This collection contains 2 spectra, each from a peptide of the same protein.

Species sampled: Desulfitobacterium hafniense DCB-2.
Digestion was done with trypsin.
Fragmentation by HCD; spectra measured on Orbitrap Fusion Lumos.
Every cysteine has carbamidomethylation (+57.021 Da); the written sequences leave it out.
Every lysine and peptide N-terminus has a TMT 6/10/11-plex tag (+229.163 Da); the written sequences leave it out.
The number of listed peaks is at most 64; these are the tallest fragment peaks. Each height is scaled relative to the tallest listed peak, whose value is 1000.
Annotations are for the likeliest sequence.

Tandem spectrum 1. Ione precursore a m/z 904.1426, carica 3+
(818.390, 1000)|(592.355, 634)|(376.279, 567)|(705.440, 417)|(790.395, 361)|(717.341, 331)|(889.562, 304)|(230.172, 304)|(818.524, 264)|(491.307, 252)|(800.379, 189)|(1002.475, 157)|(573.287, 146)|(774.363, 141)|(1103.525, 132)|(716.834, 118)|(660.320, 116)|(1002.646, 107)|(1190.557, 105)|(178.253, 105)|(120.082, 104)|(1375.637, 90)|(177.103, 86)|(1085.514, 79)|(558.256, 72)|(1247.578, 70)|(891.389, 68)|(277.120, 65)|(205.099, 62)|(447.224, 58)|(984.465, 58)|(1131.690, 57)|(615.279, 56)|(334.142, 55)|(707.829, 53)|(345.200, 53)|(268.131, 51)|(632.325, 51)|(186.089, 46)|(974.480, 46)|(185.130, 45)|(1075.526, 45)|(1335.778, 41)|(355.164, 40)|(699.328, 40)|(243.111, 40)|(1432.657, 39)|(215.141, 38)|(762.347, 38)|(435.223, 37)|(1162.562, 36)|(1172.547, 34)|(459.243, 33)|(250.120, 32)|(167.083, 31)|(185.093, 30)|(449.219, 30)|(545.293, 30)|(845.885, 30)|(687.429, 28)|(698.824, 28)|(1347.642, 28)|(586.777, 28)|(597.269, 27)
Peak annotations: 376.279 y1 +K, 491.307 y2 +D, 592.355 y3 +T, 705.440 y4 +I, 818.524 y5 +L, 889.562 y6 +A, 1002.646 y7 +I, 1131.690 y8 +E, 1335.778 y10 +GF, 345.200 b1 +D, 459.243 b3 +GG, 573.287 b4 +N, 660.320 b5 +S, 717.341 b6 +G, 818.390 b7 +T, 1002.475 b9 +PS, 1103.525 b10 +T, 1190.557 b11 +S, 1247.578 b12 +G, 1375.637 b13 +Q, 1432.657 b14 +G, 687.429 y4-H2O, 699.328 b6-H2O, 800.379 b7-H2O, 984.465 b9-H2O, 1085.514 b10-H2O, 1172.547 b11-H2O, 545.293 a4, 632.325 a5, 790.395 a7, 974.480 a9, 1075.526 a10, 1162.562 a11, 1347.642 a13, 167.083 internal PS-H2O, 177.103 internal GF-CO, 185.093 internal PS, 185.130 internal IA, 186.089 internal GQ, 205.099 internal GF, 215.141 internal IT, 243.111 internal GQG, 277.120 internal FE, 334.142 internal GFE, 447.224 internal GFEI, 558.256 internal PSTSGQ, 120.082 imm F, 230.172 intact tag
Candidates:
1. DGGNSGTPSTSGQGFEIALITDK [99%]

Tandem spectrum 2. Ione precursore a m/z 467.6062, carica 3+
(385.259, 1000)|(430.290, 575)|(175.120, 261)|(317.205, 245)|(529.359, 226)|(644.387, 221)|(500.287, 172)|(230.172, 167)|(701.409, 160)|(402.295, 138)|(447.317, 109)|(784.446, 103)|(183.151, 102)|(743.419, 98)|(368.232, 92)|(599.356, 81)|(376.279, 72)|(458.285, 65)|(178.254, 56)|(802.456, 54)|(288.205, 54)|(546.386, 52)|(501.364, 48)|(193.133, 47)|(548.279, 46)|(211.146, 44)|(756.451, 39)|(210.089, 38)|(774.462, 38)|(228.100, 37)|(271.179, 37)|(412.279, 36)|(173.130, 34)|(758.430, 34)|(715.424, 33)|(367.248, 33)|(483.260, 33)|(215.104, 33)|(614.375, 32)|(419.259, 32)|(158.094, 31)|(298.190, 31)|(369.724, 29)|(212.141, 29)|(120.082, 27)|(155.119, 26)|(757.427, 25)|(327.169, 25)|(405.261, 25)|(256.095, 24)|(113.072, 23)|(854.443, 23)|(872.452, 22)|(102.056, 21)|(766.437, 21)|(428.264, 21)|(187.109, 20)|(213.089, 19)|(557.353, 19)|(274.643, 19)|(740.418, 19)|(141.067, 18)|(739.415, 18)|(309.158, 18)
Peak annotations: 175.120 y1 +R, 288.205 y2 +I, 385.259 y3 +P, 193.133 y3 2+, 500.287 y4 +D, 599.356 y5 +V, 757.427 y7 +GT, 872.452 y8 +D, 317.205 b1 +S, 430.290 b2 +L, 529.359 b3 +V, 644.387 b4 +D, 701.409 b5 +G, 802.456 b6 +T, 158.094 y1-NH3, 271.179 y2-NH3, 367.248 y3-H2O, 368.232 y3-NH3, 483.260 y4-NH3, 739.415 y7-H2O, 854.443 y8-H2O, 412.279 b2-H2O, 784.446 b6-H2O, 402.295 a2, 501.364 a3, 774.462 a6, 183.151 internal PI-CO, 187.109 internal VD-CO, 211.146 internal PI, 213.089 internal DP, 215.104 internal VD, 230.172 intact tag
Candidates:
1. SLVDGTVDPIR [99%]

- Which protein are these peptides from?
  Basic membrane lipoprotein (Dhaf_2259, B8FSS9).

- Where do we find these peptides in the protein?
  DGGNSGTPSTSGQGFEIALITDK (30-52), SLVDGTVDPIR (354-364).

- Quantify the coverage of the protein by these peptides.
  The coverage comes to 34 of 394 residues, or 9%.